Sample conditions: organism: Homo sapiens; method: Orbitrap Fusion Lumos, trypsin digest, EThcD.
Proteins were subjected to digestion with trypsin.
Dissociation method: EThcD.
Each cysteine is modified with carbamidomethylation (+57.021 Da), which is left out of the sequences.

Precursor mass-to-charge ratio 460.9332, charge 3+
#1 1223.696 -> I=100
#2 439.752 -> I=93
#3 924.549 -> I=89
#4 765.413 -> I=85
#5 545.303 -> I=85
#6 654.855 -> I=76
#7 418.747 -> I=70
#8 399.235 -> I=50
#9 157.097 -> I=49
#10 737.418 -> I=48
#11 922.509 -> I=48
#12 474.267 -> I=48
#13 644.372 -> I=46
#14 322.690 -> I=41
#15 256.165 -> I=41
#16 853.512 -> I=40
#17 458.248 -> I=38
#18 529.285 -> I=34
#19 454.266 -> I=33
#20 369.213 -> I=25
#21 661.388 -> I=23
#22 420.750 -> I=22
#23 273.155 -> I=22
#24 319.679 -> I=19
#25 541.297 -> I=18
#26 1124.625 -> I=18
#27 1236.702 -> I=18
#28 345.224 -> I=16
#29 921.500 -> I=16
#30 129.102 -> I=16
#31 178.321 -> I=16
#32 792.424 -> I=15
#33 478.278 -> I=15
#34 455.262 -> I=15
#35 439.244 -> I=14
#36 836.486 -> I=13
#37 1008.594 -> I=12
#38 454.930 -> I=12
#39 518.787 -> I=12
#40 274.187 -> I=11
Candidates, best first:
* QLDIAPVVAEAVR (prob. 99%)
Modified residues: none
Molecular formula: C61H105N17O19
Calculated mass: 1379.7773 Da
Mass error: +0.4 ppm
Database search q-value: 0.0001
Precursor neutral mass: 1379.778 Da
Order not shown by the fragments: L2-D3, I4-A5, P6-V7
Ions assigned:
- 273.155: y5^2
- 274.187: y2
- 322.690: y6^2
- 345.224: y3
- 420.750: y8^2
- 454.930: precursor-H2O^3
- 455.262: precursor-H2O^3 isotope
- 458.248: z4
- 474.267: y4
- 529.285: z5
- 541.297: b5
- 545.303: y5
- 644.372: y6
- 737.418: b7
- 836.486: b8
- 853.512: c8
- 924.549: c9
- 1008.594: z10
- 1124.625: c11
- 1223.696: c12
- 1236.702: z12